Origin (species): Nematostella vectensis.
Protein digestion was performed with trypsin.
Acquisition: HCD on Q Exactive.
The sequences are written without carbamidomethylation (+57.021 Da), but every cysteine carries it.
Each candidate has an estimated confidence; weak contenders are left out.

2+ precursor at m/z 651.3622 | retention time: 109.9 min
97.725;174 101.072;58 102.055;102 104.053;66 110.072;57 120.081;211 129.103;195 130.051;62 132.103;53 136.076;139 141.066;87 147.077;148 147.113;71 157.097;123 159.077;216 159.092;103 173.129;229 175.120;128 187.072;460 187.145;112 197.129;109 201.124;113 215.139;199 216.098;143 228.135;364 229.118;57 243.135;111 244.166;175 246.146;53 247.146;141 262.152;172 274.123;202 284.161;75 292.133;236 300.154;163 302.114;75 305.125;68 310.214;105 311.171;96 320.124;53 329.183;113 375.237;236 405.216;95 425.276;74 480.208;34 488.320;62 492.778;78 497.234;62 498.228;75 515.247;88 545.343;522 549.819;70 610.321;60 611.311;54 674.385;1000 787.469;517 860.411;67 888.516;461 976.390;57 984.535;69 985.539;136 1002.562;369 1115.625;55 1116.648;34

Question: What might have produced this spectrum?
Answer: GELNTIEGILSR (confidence 0.99)

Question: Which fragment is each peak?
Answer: 102.06 [imm(E)], 159.08 [a2], 173.13 [int LS-CO], 175.12 [y1], 187.07 [b2], 187.15 [int TI-CO], 197.13 [int TI-H2O], 201.12 [int LS], 215.14 [int TI], 216.10 [int NT], 228.14 [int LN], 243.14 [int EL], 262.15 [y2], 300.15 [b3], 329.18 [y6-NH3^2+], 375.24 [y3], 488.32 [y4], 492.78 [y9-H2O^2+], 497.23 [b5-H2O], 515.25 [b5], 545.34 [y5], 610.32 [b6-H2O], 611.31 [b6-NH3], 674.39 [y6], 787.47 [y7], 888.52 [y8], 985.54 [y9-NH3], 1002.56 [y9]

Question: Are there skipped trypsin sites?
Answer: No.